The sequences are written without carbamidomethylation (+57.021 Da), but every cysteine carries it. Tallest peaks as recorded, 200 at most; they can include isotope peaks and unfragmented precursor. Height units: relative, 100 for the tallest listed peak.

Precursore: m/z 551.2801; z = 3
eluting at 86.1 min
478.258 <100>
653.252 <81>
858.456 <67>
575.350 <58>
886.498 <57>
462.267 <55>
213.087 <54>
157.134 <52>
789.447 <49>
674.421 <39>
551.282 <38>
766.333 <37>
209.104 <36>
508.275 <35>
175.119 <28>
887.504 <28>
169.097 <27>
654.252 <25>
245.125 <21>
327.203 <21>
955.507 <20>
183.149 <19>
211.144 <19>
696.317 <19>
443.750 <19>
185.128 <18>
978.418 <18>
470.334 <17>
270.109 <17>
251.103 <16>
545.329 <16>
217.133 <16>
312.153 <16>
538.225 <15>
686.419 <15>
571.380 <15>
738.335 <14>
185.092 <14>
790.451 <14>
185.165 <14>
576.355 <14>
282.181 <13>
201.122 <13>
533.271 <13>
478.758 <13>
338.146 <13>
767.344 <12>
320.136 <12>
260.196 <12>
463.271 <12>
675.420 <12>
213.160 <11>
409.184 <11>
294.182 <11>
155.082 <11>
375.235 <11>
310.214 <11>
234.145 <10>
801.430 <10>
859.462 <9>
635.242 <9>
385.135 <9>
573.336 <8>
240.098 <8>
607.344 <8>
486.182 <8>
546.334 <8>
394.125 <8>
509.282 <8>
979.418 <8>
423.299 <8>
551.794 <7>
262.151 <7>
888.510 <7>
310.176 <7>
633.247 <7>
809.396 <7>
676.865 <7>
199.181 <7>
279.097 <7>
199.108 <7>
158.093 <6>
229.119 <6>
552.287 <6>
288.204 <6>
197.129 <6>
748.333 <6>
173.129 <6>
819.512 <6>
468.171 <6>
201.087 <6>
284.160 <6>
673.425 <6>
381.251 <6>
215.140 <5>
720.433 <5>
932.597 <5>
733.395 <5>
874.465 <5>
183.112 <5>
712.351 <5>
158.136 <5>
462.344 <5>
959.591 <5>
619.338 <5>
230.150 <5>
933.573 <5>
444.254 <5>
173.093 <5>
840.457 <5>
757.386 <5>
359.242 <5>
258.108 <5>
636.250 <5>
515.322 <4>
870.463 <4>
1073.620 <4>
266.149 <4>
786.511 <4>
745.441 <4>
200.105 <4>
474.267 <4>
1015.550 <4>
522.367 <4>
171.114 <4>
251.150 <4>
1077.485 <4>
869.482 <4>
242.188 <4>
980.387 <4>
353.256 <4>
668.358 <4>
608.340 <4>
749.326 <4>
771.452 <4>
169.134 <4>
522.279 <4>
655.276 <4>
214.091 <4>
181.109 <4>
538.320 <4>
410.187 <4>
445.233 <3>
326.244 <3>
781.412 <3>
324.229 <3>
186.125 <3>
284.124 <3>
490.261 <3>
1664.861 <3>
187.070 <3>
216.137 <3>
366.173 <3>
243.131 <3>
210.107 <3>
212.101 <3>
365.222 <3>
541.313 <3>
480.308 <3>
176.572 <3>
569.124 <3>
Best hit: HAEAEDLPDVLSISR 0.99
Mods: none
Precursor error: -1.7 ppm
Share of listed intensity explained: 40%
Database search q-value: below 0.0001
From protein: Phosphohistidine phosphatase (sixA, Q1LLC2)
Position in protein: 8-22
Protein's organism: Cupriavidus metallidurans
Precursor neutral mass: 1650.818 Da
Residues whose order the peaks leave open: H1-A2
Peak identities:
653.252: b6
575.350: y5
886.498: y8
462.267: y4
789.447: y7
674.421: y6
551.282: parent 3+
766.333: b7
209.104: b2
175.119: y1
887.504: y8 iso1
654.252: b6 iso1
245.125: y2-NH3
443.750: y8 2+
978.418: b9
312.153: int. PDV
538.225: b5
790.451: y7 iso1
576.355: y5 iso1
338.146: b3
320.136: b3-H2O
463.271: y4 iso1
675.420: y6 iso1
409.184: b4
375.235: y3
635.242: b6-H2O
979.418: b9 iso1
262.151: y2
888.510: y8 iso2
158.093: y1-NH3
748.333: b7-H2O
444.254: y4-H2O
636.250: b6-H2O iso1
1077.485: b10
181.109: a2
410.187: b4 iso1
210.107: b2 iso1
Likely co-fragmented peptide: ALIDYDATLKPTLSK (3+, m/z 550.31): b2 185.128, y2 234.145, y5 545.329, y6 673.425, y7 786.511, y10 1073.620

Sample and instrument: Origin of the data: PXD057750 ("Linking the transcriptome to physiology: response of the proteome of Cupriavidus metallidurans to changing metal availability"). The sample was sourced from Cupriavidus metallidurans CH34. Sample details: medium: Tris-buffered mineral salt medium with sodium gluconate. enzyme=trypsin. Fragmentation: HCD; instrument: Orbitrap Exploris 480.